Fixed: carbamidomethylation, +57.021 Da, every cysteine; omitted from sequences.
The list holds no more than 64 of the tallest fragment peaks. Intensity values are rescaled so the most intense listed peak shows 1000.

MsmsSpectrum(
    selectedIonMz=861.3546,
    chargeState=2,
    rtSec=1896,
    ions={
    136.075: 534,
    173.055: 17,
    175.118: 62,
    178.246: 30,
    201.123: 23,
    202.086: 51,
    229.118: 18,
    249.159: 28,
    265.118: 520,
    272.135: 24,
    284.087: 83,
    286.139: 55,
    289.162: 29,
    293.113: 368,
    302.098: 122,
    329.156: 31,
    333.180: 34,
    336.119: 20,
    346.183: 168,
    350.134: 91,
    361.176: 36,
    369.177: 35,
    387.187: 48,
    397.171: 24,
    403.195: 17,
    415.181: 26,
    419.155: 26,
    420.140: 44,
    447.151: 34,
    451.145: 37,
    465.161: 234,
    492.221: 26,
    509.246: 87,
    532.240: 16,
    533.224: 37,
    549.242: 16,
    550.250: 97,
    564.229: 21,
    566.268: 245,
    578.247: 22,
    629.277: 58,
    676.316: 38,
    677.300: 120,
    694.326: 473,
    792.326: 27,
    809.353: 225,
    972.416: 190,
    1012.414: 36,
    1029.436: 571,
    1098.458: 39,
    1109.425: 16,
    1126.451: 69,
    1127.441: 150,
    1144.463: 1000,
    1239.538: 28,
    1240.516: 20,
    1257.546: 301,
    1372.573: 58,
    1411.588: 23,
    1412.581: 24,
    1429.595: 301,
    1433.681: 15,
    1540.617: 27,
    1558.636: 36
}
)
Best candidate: YEGDLDGYDQGYGNR
Confidence: almost certain
Modified residues: none
Matched intensity: 92%
Cleavages seen: 14 of 14
Neutral mass: 1720.695 Da
Residues the ladder does not order: none
Annotation: imm Y (136.075); internal GD (173.055); y1 (175.118); internal DL-CO (201.123); internal DL (229.118); a2 (265.118); y2-NH3 (272.135); internal EGD-H2O (284.087); internal GDL (286.139); y2 (289.162); b2 (293.113); internal EGD (302.098); y3-NH3 (329.156); internal DGY (336.119); y3 (346.183); b3 (350.134); internal EGDL (415.181); b4-H2O (447.151); internal DGYD (451.145); b4 (465.161); y4-NH3 (492.221); y4 (509.246); y5-NH3 (549.242); a5 (550.250); y5 (566.268); b5 (578.247); y11(2+) (629.277); y6-NH3 (677.300); y6 (694.326); y7-NH3 (792.326); y7 (809.353); y8 (972.416); y9-NH3 (1012.414); y9 (1029.436); y10-H2O (1126.451); y10-NH3 (1127.441); y10 (1144.463); y11-H2O (1239.538); y11-NH3 (1240.516); y11 (1257.546); y12 (1372.573); y13-H2O (1411.588); y13-NH3 (1412.581); y13 (1429.595); y14-H2O (1540.617); y14 (1558.636)

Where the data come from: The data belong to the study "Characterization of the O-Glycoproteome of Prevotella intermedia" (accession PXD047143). The specimen is from Prevotella intermedia ATCC 25611 = DSM 20706. Protease for the digest: trypsin. Recorded on Orbitrap Fusion Lumos.